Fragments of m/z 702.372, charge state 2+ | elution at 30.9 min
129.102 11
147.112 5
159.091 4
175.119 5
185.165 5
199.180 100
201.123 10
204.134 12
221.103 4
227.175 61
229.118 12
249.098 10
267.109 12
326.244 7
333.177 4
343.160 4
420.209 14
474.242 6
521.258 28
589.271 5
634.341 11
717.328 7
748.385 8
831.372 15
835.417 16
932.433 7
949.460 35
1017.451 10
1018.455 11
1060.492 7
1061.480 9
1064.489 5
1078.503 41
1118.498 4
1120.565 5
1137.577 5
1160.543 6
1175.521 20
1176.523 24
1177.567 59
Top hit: no peptide assigned

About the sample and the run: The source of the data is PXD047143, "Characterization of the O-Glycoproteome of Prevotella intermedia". Sample source (organism): Prevotella intermedia ATCC 25611 = DSM 20706. The protease here was trypsin. MS/MS acquired on Orbitrap Fusion Lumos.